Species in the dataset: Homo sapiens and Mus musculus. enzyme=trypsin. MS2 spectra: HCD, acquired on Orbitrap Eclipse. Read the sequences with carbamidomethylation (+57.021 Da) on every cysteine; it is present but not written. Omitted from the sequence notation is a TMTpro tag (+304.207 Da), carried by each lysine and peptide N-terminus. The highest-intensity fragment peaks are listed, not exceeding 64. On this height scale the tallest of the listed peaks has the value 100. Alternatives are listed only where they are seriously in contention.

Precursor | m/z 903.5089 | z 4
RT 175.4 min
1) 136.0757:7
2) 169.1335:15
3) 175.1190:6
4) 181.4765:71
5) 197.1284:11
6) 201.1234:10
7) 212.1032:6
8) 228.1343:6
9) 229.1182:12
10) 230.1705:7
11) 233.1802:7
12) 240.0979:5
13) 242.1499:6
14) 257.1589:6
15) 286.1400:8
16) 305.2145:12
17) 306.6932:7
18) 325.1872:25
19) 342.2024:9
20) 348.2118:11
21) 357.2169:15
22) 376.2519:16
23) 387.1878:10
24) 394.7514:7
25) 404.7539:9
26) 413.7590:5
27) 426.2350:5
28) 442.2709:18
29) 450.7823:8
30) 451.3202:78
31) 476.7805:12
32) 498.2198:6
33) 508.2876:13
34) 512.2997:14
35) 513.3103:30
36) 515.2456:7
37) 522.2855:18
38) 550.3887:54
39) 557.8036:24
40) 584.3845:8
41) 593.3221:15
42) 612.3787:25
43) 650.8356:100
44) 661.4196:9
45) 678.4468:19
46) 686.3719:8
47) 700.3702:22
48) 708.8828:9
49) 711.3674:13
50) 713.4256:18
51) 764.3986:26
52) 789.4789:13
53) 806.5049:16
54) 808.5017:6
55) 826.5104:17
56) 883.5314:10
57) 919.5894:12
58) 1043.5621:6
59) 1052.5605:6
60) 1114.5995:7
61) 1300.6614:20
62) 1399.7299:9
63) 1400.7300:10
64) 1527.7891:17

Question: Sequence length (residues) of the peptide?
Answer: 28 amino acid residues.

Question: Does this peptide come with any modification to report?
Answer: Negative.

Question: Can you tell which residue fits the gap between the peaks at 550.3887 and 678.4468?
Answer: The observed gap, 128.0581, agrees with the residue mass of glutamine (Q), 128.0586.

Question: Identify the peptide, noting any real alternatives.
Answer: AHVTLGCAADVQPVQTGLDLLDILQQVK [99%]

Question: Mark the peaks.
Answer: 169.1335 = internal PV-CO, 197.1284 = internal PV, 201.1234 = internal VT, 228.1343 = internal VQ, 229.1182 = internal LD, 242.1499 = internal LQ, 257.1589 = b2 2+, 286.1400 = internal ADV, 305.2145 = cleaved tag, 306.6932 = b3 2+, 325.1872 = internal VQP, 342.2024 = internal LDL, 348.2118 = b4-H2O 2+, 357.2169 = b4 2+, 376.2519 = b1, 387.1878 = internal TGLD, 404.7539 = b5-H2O 2+, 413.7590 = b5 2+, 426.2350 = internal PVQT, 442.2709 = b6 2+, 451.3202 = y1, 513.3103 = b2, 522.2855 = b7 2+, 550.3887 = y2, 557.8036 = b8 2+, 584.3845 = a3, 593.3221 = b9 2+, 612.3787 = b3, 650.8356 = b10 2+, 661.4196 = y3-NH3, 678.4468 = y3, 700.3702 = b11 2+, 713.4256 = b4, 764.3986 = b12 2+, 789.4789 = y4-NH3, 806.5049 = y4, 808.5017 = b5-H2O, 826.5104 = b5, 883.5314 = b6, 919.5894 = y5, 1043.5621 = b7, 1114.5995 = b8, 1300.6614 = b10, 1399.7299 = b11, 1400.7300 = b11 M+1, 1527.7891 = b12

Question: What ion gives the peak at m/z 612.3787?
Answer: m/z 612.3787 is assigned as b3, that is, the first 3 residues (AHV), charge 1+.

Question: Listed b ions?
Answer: b1, b2, b3, b4, b5, b6, b7, b8, b9, b10, b11 and b12.

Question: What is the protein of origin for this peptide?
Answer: 2',3'-cyclic-nucleotide 3'-phosphodiesterase (Cnp, P16330, Mus musculus), residues 328 to 355.

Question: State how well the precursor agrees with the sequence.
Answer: The deviation from the calculated m/z of 903.5085 is +0.4 ppm.